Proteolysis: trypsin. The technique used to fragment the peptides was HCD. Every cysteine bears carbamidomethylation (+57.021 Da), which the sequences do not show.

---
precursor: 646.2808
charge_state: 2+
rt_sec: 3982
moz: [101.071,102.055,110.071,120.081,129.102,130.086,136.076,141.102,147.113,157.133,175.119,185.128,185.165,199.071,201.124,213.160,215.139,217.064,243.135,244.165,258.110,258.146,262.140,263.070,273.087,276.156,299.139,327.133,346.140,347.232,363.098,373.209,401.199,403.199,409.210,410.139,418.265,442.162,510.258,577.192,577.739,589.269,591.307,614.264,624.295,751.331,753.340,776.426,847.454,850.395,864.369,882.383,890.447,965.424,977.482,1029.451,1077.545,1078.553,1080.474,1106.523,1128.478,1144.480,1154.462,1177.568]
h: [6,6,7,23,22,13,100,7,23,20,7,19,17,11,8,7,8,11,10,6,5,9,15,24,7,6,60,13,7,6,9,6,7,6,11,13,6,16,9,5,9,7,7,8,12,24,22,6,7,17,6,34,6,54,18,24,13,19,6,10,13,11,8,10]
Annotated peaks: 102.055: E immonium, 129.102: y1-H2O, 130.086: y1-NH3, 136.076: Y immonium, 147.113: y1, 258.146: y2-H2O, 276.156: y2, 299.139: a2, 327.133: b2, 363.098: int. CSD, 442.162: b3, 751.331: y6, 850.395: y7, 965.424: y8, 1128.478: y9
Proposed peptides:
1. YYDVCSDIEK - 0.99
Modified residues: only the fixed ones
Formula: C56H82N12O21S
Bonds covered: 6 of 9
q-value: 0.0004
Observed mass: 1290.547 Da
Termini: one end was not made by the enzyme
Residues whose order the peaks leave open: C5-I8